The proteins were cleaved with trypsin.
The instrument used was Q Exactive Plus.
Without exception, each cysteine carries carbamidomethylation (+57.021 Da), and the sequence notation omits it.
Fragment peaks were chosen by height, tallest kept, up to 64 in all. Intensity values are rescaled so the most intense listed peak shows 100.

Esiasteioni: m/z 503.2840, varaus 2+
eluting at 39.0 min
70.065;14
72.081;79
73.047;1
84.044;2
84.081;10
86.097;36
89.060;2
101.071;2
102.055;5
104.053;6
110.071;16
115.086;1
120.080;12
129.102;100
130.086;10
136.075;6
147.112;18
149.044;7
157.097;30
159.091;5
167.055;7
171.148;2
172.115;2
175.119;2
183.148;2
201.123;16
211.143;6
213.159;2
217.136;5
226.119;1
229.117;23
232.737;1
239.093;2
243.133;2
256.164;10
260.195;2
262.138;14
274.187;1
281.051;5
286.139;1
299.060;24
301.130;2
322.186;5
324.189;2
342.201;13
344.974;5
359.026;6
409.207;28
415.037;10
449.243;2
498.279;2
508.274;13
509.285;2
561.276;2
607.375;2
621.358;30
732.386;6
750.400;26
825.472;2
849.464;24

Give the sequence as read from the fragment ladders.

Precursor neutral mass is 1004.553 Da (m/z 503.2840, charge state 2+).

y series, read from the C-terminus, starting from water plus a proton (19.018):
y1 147.112: +128.094 = K
y2 262.138: +115.026 = D
y3 409.207: +147.069 = F
y4 508.274: +99.067 = V
y5 621.358: +113.084 = L/I
y6 750.400: +129.042 = E
y7 849.464: +99.064 = V
What remains between the final y ion and the whole peptide (MH+)? 156.10 = a gap (could be R, or G + V, in either order)

Start at 1.007 (a proton) and follow the b series from the N-terminus:
b? 157.097: +156.090 = a gap (could be R, or G + V, in either order)
b? 256.164: +99.067 = V

These steps get as far as [156.090]VELVFDK, leaving the gaps open. L stands for leucine or isoleucine, which have the same mass.

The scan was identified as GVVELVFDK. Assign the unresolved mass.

Gap 156.090 -> GV (156.090)
Calculated mass 1004.554 Da; observed 1004.553 Da.

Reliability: 99%
Peak identities: {"y1+": 147.112, "y2+": 262.138, "y3+": 409.207, "y4+": 508.274, "y5+": 621.358, "y6+": 750.400, "y7+": 849.464, "b2+": 157.097, "b3+": 256.164, "y1-NH3+": 130.086, "y6-H2O+": 732.386, "a2+": 129.102, "internal-VE-CO": 201.123, "internal-LV": 213.159, "internal-VE": 229.117, "internal-EL": 243.133, "internal-VEL-H2O": 324.189, "internal-VEL": 342.201, "imm(V)": 72.081, "imm(E-H2O)": 84.044, "imm(K-NH3)": 84.081, "imm(L/I)": 86.097, "imm(E)": 102.055, "imm(F)": 120.080}